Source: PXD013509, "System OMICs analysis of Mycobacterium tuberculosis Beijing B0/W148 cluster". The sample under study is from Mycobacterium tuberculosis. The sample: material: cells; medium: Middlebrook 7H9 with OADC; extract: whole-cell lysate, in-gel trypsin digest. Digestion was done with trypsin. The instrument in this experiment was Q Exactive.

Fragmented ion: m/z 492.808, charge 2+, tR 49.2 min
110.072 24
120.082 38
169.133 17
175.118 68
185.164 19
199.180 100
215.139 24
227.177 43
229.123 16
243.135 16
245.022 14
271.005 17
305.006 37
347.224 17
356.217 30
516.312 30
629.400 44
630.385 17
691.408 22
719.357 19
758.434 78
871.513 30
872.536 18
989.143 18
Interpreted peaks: 175.12: y1+ +R, 516.31: y4+ +LVE, 629.40: y5+ +L, 758.43: y6+ +E, 871.51: y7+ +L, 227.18: b2+ +IL, 356.22: b3+ +E, 199.18: a2+, 215.14: internal-LE-CO, 243.14: internal-LE
Peptide call: ILELLVER
Certainty: 99%
Mods: none
Share of listed intensity explained: 61%
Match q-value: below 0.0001
Neutral mass: 983.601 Da
Residues the ladder does not order: L5-E7